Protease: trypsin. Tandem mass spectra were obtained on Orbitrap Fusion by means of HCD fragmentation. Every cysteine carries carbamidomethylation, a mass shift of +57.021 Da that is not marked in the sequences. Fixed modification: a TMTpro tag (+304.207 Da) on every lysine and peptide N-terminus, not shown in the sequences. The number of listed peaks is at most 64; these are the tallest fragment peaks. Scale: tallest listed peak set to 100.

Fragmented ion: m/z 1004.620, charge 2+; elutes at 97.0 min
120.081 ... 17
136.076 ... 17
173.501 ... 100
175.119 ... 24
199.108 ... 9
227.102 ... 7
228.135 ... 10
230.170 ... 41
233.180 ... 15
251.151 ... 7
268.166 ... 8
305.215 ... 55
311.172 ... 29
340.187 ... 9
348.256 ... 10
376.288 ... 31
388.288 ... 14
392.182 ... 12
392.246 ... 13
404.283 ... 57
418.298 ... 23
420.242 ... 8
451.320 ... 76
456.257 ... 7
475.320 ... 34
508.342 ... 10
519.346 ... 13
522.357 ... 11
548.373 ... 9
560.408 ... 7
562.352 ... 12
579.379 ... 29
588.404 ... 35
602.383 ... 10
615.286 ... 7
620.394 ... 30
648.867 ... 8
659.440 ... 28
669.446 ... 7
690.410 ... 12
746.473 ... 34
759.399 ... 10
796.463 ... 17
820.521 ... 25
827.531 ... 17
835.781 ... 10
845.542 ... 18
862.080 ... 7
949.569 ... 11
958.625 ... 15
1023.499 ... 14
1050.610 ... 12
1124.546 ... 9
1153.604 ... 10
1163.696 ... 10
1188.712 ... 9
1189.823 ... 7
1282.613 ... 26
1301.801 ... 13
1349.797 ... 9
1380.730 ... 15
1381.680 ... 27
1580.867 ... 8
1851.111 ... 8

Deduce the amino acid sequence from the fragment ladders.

The neutral mass of the precursor (m/z 1004.620, 2+) is 2007.225 Da.

The y-ion series, read from the C-terminus, with a start of 19.018 (water plus a proton):
y1 451.320: +432.302 = K(+304.21)
y2 579.379: +128.059 = Q
y4 820.521: +241.142 = a gap consistent with L/I + Q
y5 949.569: +129.048 = E
y6 1050.610: +101.041 = T
y7 1163.696: +113.086 = L/I
y9 1349.797: +186.101 = a gap consistent with S + V
MH+ - last y ion: 658.44 = a stretch that the mass alone does not identify

b series, read from the N-terminus, beginning at a proton (1.007):
b1 404.283: +403.276 = V with the terminal +304.21
b2 475.320: +71.037 = A
b3 588.404: +113.084 = L/I
b4 659.440: +71.036 = A
b5 746.473: +87.033 = S
b6 845.542: +99.069 = V
b7 958.625: +113.083 = L/I
b9 1188.712: +230.087 = a gap consistent with E + T
b10 1301.801: +113.089 = L/I
From the last b ion up to MH+ less water: 688.42 = a stretch that the mass alone does not identify

Between the cleavages of b 1301.801 and y 579.379, by the precursor mass: 128.06 = Q

The peptide in the match is VALASVLTELQQK, at 2007.223 Da by calculation. The masses do not tell L from I, so that choice is not read from the ladders.

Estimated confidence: 99%
Explained peaks: tag ion = 305.215, a(1) = 376.288, b(1) = 404.283, y(1) = 451.320, b(2) = 475.320, a(3) = 560.408, y(2)-NH3 = 562.352, y(2) = 579.379, b(3) = 588.404, b(4) = 659.440, y(3)-NH3 = 690.410, b(5) = 746.473, y(4) = 820.521, b(6)-H2O = 827.531, b(6) = 845.542, y(5) = 949.569, b(7) = 958.625, y(6) = 1050.610, y(7) = 1163.696, b(9) = 1188.712, b(10) = 1301.801, y(9) = 1349.797